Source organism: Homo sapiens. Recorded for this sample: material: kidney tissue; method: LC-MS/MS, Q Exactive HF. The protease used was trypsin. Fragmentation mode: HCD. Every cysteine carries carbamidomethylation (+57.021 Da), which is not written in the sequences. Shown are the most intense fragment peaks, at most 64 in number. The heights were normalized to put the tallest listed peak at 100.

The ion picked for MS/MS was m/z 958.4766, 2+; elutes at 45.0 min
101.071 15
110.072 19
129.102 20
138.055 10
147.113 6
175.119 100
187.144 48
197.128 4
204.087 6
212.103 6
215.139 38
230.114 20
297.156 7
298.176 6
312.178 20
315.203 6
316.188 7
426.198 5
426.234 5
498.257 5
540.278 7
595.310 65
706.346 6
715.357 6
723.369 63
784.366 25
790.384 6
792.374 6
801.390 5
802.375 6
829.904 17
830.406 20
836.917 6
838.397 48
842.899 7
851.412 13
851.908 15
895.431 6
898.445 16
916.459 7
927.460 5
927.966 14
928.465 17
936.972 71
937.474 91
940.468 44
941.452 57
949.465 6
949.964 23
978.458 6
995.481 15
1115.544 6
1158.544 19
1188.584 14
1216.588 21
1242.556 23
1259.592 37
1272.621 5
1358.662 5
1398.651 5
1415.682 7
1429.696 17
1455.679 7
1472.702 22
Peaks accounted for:
y1 +R 175.12
y2 +H 312.18
y3 +W 498.26
y4 +P 595.31
y5 +Q 723.37
y6 +D 838.40
y7 +R(cit) 995.48
y8 +Y 1158.54
y9 +T 1259.59
y10 +V 1358.66
y11 +G 1415.68
y12 +G 1472.70
y14²⁺ +TQ 851.41
b2 +TL 215.14
b3 +T 316.19
y5-NH3 706.35
y7-NH3 978.46
y9-NH3 1242.56
y11-NH3 1398.65
y12-NH3 1455.68
y13-NH3²⁺ 792.37
y14-NH3²⁺ 842.90
b2-H2O 197.13
b3-H2O 298.18
b4-H2O 426.23
b6-H2O 540.28
a2 187.14
precursor-H2O²⁺ 949.47
precursor-NH3²⁺ 949.96
int TQ-H2O 212.10
int TQ 230.11
immonium Q 101.07
immonium H 110.07
y14²⁺ iso1 851.91
Putative IDs:
  TLTQGGVTYR(cit)DQPWHR (99%)
Mods: citrullination on R10; Elemental formula: C84H126N26O26; Calculated mass: 1914.9337 Da; Precursor error: +2.6 ppm; From protein: Four and a half LIM domains protein 3 (FHL3, Q13643); Taxon: Homo sapiens